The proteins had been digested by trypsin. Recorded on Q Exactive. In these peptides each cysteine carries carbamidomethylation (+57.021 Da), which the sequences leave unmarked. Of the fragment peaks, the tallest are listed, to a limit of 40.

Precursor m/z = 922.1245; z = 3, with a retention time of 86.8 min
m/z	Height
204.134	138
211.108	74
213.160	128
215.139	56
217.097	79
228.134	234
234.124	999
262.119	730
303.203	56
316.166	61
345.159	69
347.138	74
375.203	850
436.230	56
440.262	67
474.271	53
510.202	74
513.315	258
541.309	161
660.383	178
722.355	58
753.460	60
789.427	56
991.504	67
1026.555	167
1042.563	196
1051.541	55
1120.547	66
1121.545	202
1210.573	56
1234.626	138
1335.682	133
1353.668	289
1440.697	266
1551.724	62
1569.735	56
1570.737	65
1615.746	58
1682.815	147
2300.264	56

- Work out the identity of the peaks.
  y(2) (204.134) | y(3) (303.203) | y(4) (440.262) | y(5) (541.309) | y(7) (753.460) | y(10) (1026.555) | y(13) (1353.668) | y(14) (1440.697) | y(15) (1569.735) | y(16) (1682.815) | b(2) (262.119) | b(3) (375.203) | b(4) (474.271) | y(15)-H2O (1551.724) | a(2) (234.124) | int. IV (213.160) | int. IT (215.139) | int. NMV (345.159) | int. TNM (347.138) | int. YTNM (510.202) | y(15) isotope (1570.737)

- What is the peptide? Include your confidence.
  NFIVYTNMVIESPDDGTDVITHVGK - very strong

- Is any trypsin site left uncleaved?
  It has none.

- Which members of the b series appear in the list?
  b2, b3 and b4.